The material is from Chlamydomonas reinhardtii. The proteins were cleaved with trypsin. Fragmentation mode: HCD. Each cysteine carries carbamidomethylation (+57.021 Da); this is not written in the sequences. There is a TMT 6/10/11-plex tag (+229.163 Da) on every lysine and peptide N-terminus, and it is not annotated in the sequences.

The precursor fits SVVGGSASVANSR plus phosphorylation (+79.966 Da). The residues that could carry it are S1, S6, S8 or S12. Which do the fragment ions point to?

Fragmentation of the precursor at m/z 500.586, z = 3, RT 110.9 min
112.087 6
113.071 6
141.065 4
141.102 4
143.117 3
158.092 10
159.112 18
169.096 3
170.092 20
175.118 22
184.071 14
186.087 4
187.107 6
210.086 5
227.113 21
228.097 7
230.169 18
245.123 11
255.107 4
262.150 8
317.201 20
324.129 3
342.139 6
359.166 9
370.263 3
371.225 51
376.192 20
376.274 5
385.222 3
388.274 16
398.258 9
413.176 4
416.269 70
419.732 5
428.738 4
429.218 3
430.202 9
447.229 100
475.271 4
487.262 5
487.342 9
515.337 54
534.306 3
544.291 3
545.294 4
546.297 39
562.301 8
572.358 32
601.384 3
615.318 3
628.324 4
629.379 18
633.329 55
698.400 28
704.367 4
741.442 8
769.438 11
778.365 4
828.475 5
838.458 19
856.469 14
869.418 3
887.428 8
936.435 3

The assignment to S6 agrees with y6 at 633.329 and y7 at 704.367, while the assignment to S8 does not. S6, not S1, is consistent with b2 at 416.269, b3 at 515.337 and b4 at 572.358. ion(s): y4 at 447.229, y5 at 546.297 and y6 at 633.329 | fits: S6 | does not fit: S12. The peptide is SVVGGS[+79.9663]ASVANSR; the site is S6.

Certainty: 99%
Ion assignments:
ion	m/z
y4	447.229
b2	416.269
y6	633.329
b3	515.337
y5	546.297
b4	572.358
b6-H3PO4	698.400
y1	175.118
b1	317.201
y3	376.192
tag ion	230.169
b5	629.379
int. SV-CO	159.112
a2	388.274
b8-H3PO4	856.469
y2-NH3	245.123
b7-H3PO4	769.438
y1-NH3	158.092
b2-H2O	398.258
a3	487.342
y3-NH3	359.166
y4-NH3	430.202
y2	262.150
y10-H3PO4	887.428
int. SV	187.107
imm R-NH3	112.087
y7	704.367
int. AN	186.087
b6-H2O	778.365
y4-H2O	429.218
a5	601.384
b8-H2O	936.435
int. SV-H2O	169.096
y6-H2O	615.318